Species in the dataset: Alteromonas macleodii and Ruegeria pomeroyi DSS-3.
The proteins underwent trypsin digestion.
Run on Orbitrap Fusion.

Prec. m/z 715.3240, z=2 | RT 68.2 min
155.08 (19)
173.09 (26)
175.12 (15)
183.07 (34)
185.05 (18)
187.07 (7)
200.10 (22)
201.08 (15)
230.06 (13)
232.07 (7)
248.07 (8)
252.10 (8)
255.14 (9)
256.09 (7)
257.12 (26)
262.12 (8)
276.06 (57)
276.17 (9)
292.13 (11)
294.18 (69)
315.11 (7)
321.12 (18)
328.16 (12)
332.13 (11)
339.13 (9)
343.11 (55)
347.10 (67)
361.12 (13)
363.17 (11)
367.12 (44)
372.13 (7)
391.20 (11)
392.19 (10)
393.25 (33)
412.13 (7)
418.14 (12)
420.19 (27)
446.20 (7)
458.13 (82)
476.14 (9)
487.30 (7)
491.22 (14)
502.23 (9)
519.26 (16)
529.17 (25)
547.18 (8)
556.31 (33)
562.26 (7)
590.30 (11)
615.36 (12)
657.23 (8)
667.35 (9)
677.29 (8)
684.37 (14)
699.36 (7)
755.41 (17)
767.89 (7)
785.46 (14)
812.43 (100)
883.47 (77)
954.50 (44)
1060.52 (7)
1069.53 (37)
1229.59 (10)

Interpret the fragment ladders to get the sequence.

From precursor m/z 715.3240 and charge 2+, the neutral mass comes to 1428.633 Da.

y fragments, read from the C-terminus, starting with one water and one proton (19.018):
y2 294.18: +275.16 = maybe F + K; order not shown
y3 393.25: +99.07 = V
y4 556.31: +163.06 = Y
y5 684.37: +128.06 = Q
y6 755.41: +71.04 = A
y7 812.43: +57.02 = G
y8 883.47: +71.04 = A
y9 954.50: +71.03 = A
y10 1069.53: +115.03 = D
Delta mass, final y ion to intact peptide (MH+): 360.11 = residues left unassigned

Take a proton (1.007) as the start and read the b series from the N-terminus:
b? 361.12: +360.11 = residues left unassigned
b? 476.14: +115.02 = D
b? 547.18: +71.04 = A

Sequence with mass gaps: {360.11}DAAGAQYV{275.16}.

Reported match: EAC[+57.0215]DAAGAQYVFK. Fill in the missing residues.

360.11 Da is EAC[+57.0215], whose residues add up to 360.110.
275.16 Da is FK, whose residues add up to 275.163.
The peptide's calculated mass is 1428.634 Da.

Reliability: 99%
Fragment annotation:
294.18: y2
393.25: y3
556.31: y4
684.37: y5
755.41: y6
812.43: y7
883.47: y8
954.50: y9
1069.53: y10
361.12: b3
476.14: b4
547.18: b5
276.17: y2-H2O
667.35: y5-NH3
343.11: b3-H2O
458.13: b4-H2O
529.17: b5-H2O
657.23: b7-H2O
232.07: int. AC[+57.0215]
248.07: int. C[+57.0215]D-CO
257.12: int. GAQ
276.06: int. C[+57.0215]D
292.13: int. QY
328.16: int. AGAQ
347.10: int. AC[+57.0215]D
363.17: int. AQY
391.20: int. QYV
418.14: int. AC[+57.0215]DA
420.19: int. GAQY